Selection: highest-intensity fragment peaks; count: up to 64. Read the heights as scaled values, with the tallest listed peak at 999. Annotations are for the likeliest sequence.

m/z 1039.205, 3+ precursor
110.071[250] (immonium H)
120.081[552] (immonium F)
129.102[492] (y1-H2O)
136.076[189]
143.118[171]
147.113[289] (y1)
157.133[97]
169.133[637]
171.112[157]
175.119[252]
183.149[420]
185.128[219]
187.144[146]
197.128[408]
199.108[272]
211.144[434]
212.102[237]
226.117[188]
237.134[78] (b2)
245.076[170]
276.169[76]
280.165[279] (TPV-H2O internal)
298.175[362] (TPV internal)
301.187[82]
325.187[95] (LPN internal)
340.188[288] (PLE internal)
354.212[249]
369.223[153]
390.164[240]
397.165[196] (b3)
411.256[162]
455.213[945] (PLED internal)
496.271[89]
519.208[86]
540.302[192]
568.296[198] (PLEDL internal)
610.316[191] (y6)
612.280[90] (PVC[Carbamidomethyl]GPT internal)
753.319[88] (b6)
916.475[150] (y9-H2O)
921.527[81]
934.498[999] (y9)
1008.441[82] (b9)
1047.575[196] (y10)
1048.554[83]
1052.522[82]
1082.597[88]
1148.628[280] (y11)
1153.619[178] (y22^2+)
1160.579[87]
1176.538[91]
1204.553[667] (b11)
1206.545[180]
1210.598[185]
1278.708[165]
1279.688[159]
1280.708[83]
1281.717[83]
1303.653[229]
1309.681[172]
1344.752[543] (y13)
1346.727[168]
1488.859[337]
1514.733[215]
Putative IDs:
  VHC[Carbamidomethyl]PVC[Carbamidomethyl]GPTPVPLEDLPVTLPNIASFTGK | 90%
Formula: C140H223N35O41S2
Explained intensity: 49%
Organism: Homo sapiens
Measured neutral mass: 3114.593 Da
Stretches of unproven order: V1-H2, P4-C6, P8-T9, P10-V11, P12-L16, P17-V18, P21-I23, A24-G28

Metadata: The sample was obtained from Homo sapiens. Fragmentation by HCD.